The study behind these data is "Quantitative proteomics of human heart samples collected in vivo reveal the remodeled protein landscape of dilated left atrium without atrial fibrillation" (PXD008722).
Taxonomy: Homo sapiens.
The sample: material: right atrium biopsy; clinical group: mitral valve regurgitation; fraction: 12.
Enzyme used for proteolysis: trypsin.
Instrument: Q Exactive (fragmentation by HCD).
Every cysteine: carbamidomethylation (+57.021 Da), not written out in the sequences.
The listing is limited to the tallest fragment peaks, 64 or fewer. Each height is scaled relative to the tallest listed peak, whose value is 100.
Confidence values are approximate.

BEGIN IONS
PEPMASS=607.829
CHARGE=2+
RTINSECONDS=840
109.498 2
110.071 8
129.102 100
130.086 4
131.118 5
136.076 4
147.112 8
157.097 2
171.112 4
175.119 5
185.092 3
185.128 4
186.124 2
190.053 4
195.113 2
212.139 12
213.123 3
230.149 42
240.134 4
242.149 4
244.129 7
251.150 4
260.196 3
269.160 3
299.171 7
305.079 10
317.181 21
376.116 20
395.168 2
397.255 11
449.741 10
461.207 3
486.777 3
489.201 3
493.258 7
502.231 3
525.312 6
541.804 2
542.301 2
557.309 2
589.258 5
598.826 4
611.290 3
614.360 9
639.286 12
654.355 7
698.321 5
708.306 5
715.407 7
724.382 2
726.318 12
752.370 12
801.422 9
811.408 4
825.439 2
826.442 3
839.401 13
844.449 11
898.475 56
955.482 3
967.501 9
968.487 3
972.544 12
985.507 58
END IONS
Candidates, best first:
  TKSPFEQHIK (confident, 99%)
Monoisotopic mass: 1213.6455 Da | Bond coverage: 9 of 9 | Species: Homo sapiens | Order not shown by the fragments: none
Peak assignments: imm. H 110.071, y1-H2O 129.102, y1-NH3 130.086, y1 147.112, internal SP-CO 157.097, internal SP 185.092, b2-H2O 212.139, b2-NH3 213.123, b2 230.149, internal HI 251.150, y2 260.196, b3-H2O 299.171, b3 317.181, internal EQH 395.168, y3 397.255, y7++ 449.741, y8++ 493.258, internal PFEQ 502.231, y4 525.312, y9++ 557.309, p-H2O++ 598.826, internal PFEQH 639.286, y5 654.355, internal PFEQHI 752.370, y6 801.422, y7 898.475, y8-H2O 967.501, y8-NH3 968.487, y8 985.507